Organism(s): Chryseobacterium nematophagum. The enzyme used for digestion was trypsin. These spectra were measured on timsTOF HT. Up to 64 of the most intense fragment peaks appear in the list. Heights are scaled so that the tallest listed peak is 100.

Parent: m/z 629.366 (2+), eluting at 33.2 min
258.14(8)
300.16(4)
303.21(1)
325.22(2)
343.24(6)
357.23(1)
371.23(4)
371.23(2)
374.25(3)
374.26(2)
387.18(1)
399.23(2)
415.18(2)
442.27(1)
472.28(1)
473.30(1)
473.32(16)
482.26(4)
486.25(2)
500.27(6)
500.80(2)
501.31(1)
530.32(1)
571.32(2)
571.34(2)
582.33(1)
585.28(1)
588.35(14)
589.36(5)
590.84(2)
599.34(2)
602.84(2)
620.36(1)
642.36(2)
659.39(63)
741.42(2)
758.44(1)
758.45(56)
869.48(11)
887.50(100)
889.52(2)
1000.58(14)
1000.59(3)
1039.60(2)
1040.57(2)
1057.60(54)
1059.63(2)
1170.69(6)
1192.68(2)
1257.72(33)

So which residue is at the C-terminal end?
Residue: arginine (R).

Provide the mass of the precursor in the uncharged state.
Take the m/z, subtract 1.00728, multiply what remains by 2, and you get 1256.717 Da.

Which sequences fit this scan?
SLGIEVADVAKR (0.99)

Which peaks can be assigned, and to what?
258.14	b3
300.16	int. GIE
303.21	y2
343.24	a4
357.23	y3-NH3
371.23	b4
374.25	y3
415.18	int. EVAD
472.28	a5
473.32	y4
482.26	b5-H2O
500.27	b5
500.80	y9^2
571.32	y5-NH3
571.34	a6
588.35	y5
599.34	b6
620.36	p-H2O^2
642.36	y6-NH3
659.39	y6
741.42	y7-NH3
758.45	y7
869.48	y8-H2O
887.50	y8
1000.58	y9
1039.60	y10-H2O
1040.57	y10-NH3
1057.60	y10
1170.69	y11
1257.72	p

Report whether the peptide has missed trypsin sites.
The sequence shows 1: after K11.